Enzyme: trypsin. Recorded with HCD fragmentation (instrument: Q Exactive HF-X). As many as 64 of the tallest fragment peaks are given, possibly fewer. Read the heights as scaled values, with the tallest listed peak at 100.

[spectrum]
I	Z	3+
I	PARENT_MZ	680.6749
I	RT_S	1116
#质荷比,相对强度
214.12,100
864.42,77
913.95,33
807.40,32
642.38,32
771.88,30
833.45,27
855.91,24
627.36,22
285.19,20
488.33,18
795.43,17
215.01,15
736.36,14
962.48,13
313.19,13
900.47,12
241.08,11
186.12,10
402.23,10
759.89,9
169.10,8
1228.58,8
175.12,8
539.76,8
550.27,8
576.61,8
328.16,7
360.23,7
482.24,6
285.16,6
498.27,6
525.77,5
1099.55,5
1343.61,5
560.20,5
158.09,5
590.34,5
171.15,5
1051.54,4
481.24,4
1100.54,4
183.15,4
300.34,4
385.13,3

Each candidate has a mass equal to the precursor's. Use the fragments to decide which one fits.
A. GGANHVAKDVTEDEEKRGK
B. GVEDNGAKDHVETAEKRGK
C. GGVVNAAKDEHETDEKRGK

GGVVNAAKDEHETDEKRGK (C).

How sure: high
Assigned peaks: y3+ 360.23 | y4+ 488.33 | y7+ 833.45 | y8+ 962.48 | y9+ 1099.55 | y9++ 550.27 | y10+ 1228.58 | y11+ 1343.61 | y12++ 736.36 | y13++ 771.88 | y14++ 807.40 | y15++ 864.42 | y16++ 913.95 | b3+ 214.12 | b4+ 313.19 | b6+ 498.27 | b11++ 539.76 | y15-NH3++ 855.91 | b6-NH3+ 481.24 | a3+ 186.12 | a4+ 285.19